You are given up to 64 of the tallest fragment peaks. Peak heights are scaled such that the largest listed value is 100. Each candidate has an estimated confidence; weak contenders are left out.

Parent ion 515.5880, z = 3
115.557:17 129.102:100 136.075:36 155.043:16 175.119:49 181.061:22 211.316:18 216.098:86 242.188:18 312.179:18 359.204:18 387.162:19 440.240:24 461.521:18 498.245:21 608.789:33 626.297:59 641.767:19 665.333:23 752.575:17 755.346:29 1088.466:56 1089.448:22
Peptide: SQLKFGEEGEQHR
Confidence: confident, 99%
Modifications: none; Precursor error: +2.7 ppm; Intensity explained: 53%; Cleavages seen: 8 of 12; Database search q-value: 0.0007; Protein: Uncharacterized protein (ECC02_008083, A0A7J6XWY2); Residues the ladder does not order: S1-Q2, F5-E7, G9-E10
Annotated peaks: y1 = 175.119, b2 = 216.098, LK internal = 242.188, y2 = 312.179, y3 = 440.240, y10^2 = 608.789, y5 = 626.297, y11^2 = 665.333, y6 = 755.346, y9 = 1088.466

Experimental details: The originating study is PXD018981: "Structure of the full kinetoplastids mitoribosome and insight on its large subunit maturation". Species listed for the study: Leishmania tarentolae and Trypanosoma cruzi cruzi. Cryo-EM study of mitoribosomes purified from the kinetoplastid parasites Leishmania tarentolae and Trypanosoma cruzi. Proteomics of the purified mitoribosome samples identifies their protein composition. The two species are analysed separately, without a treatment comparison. The digest was prepared with trypsin. Data acquired on Q Exactive.